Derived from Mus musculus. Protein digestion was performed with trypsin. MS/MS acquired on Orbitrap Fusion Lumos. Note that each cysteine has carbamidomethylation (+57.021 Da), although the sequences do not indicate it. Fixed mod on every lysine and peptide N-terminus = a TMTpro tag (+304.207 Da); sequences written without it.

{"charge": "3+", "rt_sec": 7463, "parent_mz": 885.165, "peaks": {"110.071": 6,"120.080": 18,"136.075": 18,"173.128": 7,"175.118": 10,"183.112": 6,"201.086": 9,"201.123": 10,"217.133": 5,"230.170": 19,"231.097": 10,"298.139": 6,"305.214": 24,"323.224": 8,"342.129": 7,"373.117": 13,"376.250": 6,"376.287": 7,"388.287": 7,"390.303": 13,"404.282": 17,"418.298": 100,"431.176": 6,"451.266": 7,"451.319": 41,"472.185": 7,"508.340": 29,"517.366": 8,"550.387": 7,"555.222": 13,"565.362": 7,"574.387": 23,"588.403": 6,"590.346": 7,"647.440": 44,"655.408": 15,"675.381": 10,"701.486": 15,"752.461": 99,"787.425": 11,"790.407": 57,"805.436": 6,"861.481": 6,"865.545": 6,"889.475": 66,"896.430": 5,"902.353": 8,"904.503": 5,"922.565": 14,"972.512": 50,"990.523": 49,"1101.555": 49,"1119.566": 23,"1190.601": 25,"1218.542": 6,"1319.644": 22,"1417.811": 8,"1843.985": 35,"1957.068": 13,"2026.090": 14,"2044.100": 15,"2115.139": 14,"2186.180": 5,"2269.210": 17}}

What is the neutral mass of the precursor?
The neutral mass is 2652.473 Da, from (m/z − 1.00728) × 3.

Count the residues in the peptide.
It has 19 residues.

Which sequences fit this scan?
* IPCDVTEAEVISLGLPFGK | 99%

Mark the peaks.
[(120.080, "imm. F"), (173.128, "internal VT-28"), (183.112, "internal VT-18"), (201.086, "internal EA"), (201.123, "internal VT"), (231.097, "internal TE"), (305.214, "tag ion"), (373.117, "internal PCD"), (390.303, "a(1)"), (418.298, "b(1)"), (431.176, "internal TEAE"), (451.319, "y(1)"), (472.185, "internal PCDV"), (508.340, "y(2)"), (655.408, "y(3)"), (675.381, "b(3)"), (752.461, "y(4)"), (790.407, "b(4)"), (861.481, "a(5)"), (865.545, "y(5)"), (889.475, "b(5)"), (922.565, "y(6)"), (972.512, "b(6)-18"), (990.523, "b(6)"), (1101.555, "b(7)-18"), (1119.566, "b(7)"), (1190.601, "b(8)"), (1319.644, "b(9)")]